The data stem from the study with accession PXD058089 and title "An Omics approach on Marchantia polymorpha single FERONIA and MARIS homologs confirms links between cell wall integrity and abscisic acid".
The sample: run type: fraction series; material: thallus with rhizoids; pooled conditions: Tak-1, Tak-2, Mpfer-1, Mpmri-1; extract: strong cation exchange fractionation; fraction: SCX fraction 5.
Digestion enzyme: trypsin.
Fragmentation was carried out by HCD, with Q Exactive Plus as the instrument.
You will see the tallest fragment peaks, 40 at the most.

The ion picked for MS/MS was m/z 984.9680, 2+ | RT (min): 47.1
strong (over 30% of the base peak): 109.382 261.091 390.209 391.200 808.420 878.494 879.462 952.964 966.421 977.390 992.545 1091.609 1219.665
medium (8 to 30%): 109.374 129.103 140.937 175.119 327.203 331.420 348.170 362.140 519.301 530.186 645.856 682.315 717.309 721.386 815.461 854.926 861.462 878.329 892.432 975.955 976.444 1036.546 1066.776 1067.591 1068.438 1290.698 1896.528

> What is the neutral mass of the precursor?
The value is 1967.921 Da, the product of (m/z − 1.00728) and 2.

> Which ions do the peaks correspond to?
129.103,y1-H2O
261.091,b2
327.203,y3-CH4SO
362.140,b3
391.200,y3
519.301,y4
645.856,y12++
721.386,y6
808.420,y7
815.461,y8-CH4SO
854.926,y16++
861.462,y8-H2O
878.329,b8
879.462,y8
952.964,precursor-CH4SO++
975.955,precursor-H2O++
976.444,precursor-NH3++
977.390,b9
992.545,y9
1091.609,y10
1219.665,y11
1290.698,y12

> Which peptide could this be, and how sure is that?
METDDSAQVIASTTKPM[Oxidation]K
Match confidence: 0.99